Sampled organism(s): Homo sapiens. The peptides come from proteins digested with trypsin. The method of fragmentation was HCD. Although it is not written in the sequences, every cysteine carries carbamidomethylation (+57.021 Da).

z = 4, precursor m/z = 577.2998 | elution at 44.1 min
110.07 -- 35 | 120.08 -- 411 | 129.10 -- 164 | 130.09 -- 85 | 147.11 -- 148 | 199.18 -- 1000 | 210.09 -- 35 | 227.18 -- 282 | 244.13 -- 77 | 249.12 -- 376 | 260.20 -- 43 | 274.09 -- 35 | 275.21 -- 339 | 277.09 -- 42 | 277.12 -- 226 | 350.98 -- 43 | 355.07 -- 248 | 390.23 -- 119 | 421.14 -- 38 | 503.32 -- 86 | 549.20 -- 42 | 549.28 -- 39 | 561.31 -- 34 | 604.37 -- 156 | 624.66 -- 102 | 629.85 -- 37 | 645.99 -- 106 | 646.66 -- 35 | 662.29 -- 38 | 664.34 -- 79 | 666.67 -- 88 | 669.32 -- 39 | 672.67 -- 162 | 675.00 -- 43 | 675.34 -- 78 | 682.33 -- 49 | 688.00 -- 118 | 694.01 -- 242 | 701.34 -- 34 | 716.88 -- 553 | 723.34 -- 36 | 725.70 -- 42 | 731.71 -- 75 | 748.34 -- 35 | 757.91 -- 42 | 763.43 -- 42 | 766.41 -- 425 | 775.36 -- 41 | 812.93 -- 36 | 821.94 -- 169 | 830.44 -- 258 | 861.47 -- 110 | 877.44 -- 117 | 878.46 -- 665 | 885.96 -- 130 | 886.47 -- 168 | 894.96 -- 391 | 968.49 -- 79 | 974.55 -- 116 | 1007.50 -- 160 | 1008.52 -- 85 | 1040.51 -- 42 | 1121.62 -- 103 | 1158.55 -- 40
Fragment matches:
147.11  y1 +K
275.21  y2 +K
390.23  y3 +D
503.32  y4 +L
604.37  y5 +T
861.47  y7 +EQ
974.55  y8 +L
1121.62  y9 +F
561.31  y9^2
629.85  y10^2 +H
716.88  y12^2 +SS
766.41  y13^2 +V
830.44  y14^2 +Q
894.96  y15^2 +E
968.49  y16^2 +M[Oxidation]
645.99  y16^3
675.00  y17^3 +S
1040.51  y18^2 +G
694.01  y18^3
731.71  y19^3 +L
227.18  b2 +LL
775.36  b7
129.10  y1-H2O
130.09  y1-NH3
757.91  y13-NH3^2
821.94  y14-NH3^2
885.96  y15-H2O^2
1007.50  b18-H2O^2
199.18  a2
244.13  int. DK
421.14  int. GSM[Oxidation]E
110.07  immonium H
120.08  immonium F
Putative peptide: LLGSM[Oxidation]EQVSSHFLEQTLDKK, probability 99%
Monoisotopic mass: 2305.1624 Da; Precursor mass error: +3.3 ppm; Intensity explained: 65%; Bonds covered: 17 of 19; Protein: Integrator complex subunit 4 (INTS4, Q96HW7); Position in protein: 305-324; Residues the ladder does not order: E14-Q15